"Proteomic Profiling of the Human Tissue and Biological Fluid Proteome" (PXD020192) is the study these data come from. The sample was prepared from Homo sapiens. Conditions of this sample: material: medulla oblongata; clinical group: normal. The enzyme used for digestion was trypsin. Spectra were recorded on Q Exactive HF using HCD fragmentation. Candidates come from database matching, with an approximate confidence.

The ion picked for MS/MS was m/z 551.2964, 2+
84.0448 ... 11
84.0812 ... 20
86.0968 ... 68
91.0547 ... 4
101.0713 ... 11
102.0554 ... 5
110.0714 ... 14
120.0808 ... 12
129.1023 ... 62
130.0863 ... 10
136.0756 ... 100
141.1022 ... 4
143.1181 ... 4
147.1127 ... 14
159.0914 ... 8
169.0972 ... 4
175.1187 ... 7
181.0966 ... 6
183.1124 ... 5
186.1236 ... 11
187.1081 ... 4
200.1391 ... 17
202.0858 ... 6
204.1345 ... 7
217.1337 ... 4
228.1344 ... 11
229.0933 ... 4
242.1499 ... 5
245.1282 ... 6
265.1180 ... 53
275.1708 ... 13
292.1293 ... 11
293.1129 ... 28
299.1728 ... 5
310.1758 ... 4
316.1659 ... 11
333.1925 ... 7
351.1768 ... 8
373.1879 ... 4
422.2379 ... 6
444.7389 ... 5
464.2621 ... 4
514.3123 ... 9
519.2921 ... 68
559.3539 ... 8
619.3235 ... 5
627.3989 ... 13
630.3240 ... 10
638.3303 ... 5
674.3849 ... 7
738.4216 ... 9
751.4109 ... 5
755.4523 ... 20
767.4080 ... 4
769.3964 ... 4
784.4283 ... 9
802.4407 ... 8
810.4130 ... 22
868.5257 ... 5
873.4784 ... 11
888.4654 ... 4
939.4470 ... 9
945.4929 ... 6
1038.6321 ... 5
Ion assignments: y1 at 147.1127 | y2 at 333.1925 | y5 at 638.3303 | y6 at 751.4109 | y7 at 888.4654 | y7^2 at 444.7389 | y8 at 945.4929 | b3 at 351.1768 | b4 at 464.2621 | b7 at 769.3964 | y1-17 at 130.0863 | y2-17 at 316.1659 | a1 at 129.1023 | a2 at 186.1236 | immonium K-17 at 84.0812 | immonium L/I at 86.0968 | immonium H at 110.0714 | immonium Y at 136.0756 | immonium W at 159.0914
Likeliest peptide: [Carbamidomethyl]-VGHLYAAWK (prob. 70%)
Observed mass: 1100.578 Da